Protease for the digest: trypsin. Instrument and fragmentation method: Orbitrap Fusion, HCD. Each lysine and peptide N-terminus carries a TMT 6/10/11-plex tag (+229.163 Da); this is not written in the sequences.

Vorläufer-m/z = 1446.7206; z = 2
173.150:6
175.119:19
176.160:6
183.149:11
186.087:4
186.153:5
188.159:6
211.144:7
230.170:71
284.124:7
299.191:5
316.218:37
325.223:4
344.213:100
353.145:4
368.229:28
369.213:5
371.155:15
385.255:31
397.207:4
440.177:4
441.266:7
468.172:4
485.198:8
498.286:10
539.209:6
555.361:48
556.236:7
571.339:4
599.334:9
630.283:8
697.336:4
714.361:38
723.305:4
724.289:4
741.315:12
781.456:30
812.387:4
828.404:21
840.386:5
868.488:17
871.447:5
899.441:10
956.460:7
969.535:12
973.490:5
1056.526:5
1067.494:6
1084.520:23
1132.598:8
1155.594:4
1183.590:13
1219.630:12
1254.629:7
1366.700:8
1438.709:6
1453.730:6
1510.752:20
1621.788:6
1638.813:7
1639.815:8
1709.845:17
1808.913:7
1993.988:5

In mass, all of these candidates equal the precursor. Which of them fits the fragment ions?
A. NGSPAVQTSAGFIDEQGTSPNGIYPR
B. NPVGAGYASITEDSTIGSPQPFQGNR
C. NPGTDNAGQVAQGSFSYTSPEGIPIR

Answer C: NPGTDNAGQVAQGSFSYTSPEGIPIR. Count of matched b and y ions: 2 for A, 4 for B and 26 for C.

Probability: 0.99
Fragment ions:
* 344.213 = b1
* 230.170 = cleaved tag
* 555.361 = y5
* 714.361 = b5
* 316.218 = a1
* 385.255 = y3
* 781.456 = y7
* 368.229 = y3-NH3
* 1084.520 = b9
* 828.404 = b6
* 1510.752 = y14
* 175.119 = y1
* 868.488 = y8
* 1709.845 = y16
* 371.155 = PGTD internal
* 1183.590 = b10
* 969.535 = y9
* 1219.630 = y11
* 183.149 = IP-CO internal
* 498.286 = b3
* 899.441 = b7
* 599.334 = b4
* 1132.598 = y10
* 1639.815 = y15 iso1
* 485.198 = PGTDN internal
* 1366.700 = y12
* 1808.913 = y17
* 1638.813 = y15
* 956.460 = b8
* 556.236 = PGTDNA internal
* 441.266 = b2
* 211.144 = IP internal
* 284.124 = PEG internal
* 1254.629 = b11
* 1453.730 = y13
* 1067.494 = b9-NH3
* 1621.788 = y15-NH3
* 1056.526 = a9
* 871.447 = a7
* 1993.988 = y19
* 571.339 = a4
* 397.207 = PEGI internal
* 697.336 = b5-NH3
* 186.087 = NA internal
* 1155.594 = a10